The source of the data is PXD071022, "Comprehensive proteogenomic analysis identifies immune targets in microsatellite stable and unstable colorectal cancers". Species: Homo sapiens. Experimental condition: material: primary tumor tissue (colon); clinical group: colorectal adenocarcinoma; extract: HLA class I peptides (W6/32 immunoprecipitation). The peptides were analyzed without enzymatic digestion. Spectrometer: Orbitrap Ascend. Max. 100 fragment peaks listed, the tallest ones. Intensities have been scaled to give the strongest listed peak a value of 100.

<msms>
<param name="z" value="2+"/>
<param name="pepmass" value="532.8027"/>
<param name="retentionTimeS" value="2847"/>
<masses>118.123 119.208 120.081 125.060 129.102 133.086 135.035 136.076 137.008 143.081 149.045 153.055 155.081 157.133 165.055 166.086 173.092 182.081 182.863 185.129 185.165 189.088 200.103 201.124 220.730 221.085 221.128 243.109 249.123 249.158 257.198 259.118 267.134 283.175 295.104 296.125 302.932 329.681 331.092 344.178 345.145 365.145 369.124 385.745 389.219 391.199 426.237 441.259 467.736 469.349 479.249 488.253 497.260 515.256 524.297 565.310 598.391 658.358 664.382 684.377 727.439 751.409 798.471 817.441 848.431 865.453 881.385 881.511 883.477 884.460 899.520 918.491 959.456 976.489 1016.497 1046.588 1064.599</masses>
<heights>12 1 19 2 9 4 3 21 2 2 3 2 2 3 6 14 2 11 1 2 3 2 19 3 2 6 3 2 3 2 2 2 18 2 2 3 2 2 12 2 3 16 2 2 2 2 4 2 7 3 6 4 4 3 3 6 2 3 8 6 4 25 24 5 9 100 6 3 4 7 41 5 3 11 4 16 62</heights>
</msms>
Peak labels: {"120.081": "Imm-F", "166.086": "y1", "249.123": "y2-18", "257.198": "b2", "267.134": "y2", "441.259": "b8-18(2+)", "469.349": "b4", "598.391": "b5", "727.439": "b6", "798.471": "b7", "881.511": "b8-18", "899.520": "b8", "918.491": "y8-18", "1064.599": "p"}
ID: KKLVEEATF
Match confidence: 99%
Modified residues: none
Chemical formula: C49H81N11O15
Calculated monoisotopic mass: 1063.5914 Da
Error: -0.5 ppm
Matched intensity: 32%
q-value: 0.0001
Protein's organism: Homo sapiens
Order not fixed by the main ion series: L3-V4
Probable co-eluting peptide: AQNSVRLNY [z=2] - y1 182.081, b2 200.103, y2 296.125, y4 565.310, y5 664.382, y6 751.409, y7 865.453, b8 883.477